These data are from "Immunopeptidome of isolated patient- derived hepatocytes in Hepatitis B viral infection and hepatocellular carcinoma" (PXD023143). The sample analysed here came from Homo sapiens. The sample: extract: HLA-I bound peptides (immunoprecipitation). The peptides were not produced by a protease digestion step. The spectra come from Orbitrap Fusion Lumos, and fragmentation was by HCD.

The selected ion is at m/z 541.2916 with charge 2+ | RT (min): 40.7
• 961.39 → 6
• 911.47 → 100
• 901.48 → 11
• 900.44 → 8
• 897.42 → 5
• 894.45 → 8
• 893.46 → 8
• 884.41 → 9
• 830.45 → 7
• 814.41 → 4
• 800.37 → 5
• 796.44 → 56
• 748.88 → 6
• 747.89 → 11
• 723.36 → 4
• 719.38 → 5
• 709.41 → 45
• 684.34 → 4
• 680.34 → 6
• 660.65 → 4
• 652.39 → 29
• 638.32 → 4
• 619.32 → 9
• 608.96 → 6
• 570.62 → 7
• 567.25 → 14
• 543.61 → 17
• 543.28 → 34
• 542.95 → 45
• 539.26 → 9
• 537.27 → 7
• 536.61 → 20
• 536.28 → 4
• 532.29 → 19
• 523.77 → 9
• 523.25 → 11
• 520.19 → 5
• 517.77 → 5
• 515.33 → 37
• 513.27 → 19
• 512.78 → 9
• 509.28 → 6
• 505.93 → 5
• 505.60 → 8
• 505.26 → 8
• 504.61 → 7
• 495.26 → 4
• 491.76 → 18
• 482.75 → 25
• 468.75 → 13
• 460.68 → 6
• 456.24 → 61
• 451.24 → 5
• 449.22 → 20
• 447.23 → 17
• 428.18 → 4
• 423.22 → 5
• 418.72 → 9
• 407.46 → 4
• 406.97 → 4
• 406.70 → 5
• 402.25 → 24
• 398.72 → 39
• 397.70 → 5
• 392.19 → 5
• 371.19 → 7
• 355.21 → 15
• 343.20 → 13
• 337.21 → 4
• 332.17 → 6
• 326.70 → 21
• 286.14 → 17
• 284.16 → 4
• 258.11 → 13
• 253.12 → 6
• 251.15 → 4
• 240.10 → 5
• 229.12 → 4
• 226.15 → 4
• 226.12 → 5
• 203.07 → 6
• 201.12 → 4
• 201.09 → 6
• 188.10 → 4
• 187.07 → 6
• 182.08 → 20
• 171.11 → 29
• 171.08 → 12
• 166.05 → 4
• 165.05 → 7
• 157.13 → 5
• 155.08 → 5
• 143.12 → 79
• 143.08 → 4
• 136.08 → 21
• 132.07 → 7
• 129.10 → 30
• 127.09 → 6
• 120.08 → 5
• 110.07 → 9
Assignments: 110.07 [H immonium] | 143.12 [a2] | 171.11 [b2] | 201.12 [internal LD-CO] | 203.07 [internal DS] | 229.12 [internal LD] | 251.15 [internal HI] | 286.14 [b3] | 326.70 [y6²⁺] | 355.21 [y7²⁺] | 398.72 [y8²⁺] | 402.25 [y4] | 418.72 [b8²⁺] | 447.23 [b9²⁺] | 456.24 [y9²⁺] | 482.75 [b10²⁺] | 512.78 [y10²⁺] | 515.33 [y5] | 532.29 [precursor-H2O²⁺] | 539.26 [a6] | 567.25 [b6] | 652.39 [y6] | 680.34 [b7] | 709.41 [y7] | 796.44 [y8] | 893.46 [b9] | 894.45 [b9 isotope] | 911.47 [y9]
First choice: GLDSGHIRGAV
Conf.: very high
Next best: none
PTMs: none
Elemental formula: C45H76N16O15
Mass error: +1.0 ppm
Matched intensity: 52%
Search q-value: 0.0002
Neutral mass: 1080.569 Da